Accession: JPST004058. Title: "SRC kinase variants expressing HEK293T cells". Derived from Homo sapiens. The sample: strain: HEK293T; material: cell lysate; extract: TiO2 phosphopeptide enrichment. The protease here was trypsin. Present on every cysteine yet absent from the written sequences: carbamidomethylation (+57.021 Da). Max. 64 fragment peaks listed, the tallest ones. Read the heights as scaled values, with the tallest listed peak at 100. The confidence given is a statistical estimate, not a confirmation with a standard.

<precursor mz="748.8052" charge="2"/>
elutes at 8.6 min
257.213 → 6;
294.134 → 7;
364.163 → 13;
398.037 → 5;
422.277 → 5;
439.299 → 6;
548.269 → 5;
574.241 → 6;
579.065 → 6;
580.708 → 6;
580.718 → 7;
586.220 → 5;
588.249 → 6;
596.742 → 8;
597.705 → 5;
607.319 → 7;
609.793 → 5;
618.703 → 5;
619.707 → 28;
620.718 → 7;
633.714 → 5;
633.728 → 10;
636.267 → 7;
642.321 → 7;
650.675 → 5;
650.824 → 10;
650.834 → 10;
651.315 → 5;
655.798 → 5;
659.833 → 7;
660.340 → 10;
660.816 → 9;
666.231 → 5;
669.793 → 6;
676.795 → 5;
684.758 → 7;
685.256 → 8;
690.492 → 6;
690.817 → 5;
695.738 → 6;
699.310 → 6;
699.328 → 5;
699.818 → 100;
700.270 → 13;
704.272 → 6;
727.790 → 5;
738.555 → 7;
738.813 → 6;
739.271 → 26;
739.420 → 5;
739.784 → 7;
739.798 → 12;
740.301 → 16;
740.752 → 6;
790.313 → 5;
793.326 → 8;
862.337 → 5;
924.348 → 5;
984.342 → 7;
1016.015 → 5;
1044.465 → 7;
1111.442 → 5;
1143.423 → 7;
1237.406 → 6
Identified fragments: 793.326 = y7; 620.718 = y10^2 +T[Phospho]VS[Phospho]; 684.758 = y11^2 +K; 704.272 = b5; 862.337 = b7 +AS; 439.299 = b4-H3PO4; 699.818 = precursor-H3PO4^2; 739.798 = precursor-H2O^2; 740.301 = precursor-NH3^2; 685.256 = y11^2 iso1
Putative IDs: {"KKT[Phospho]VS[Phospho]ASESEDR": "60%", "KKT[Phospho]VSASES[Phospho]EDR": "10%", "KKTVS[Phospho]AS[Phospho]ESEDR": "5%"}
Too few site-determining ions to place the modification firmly.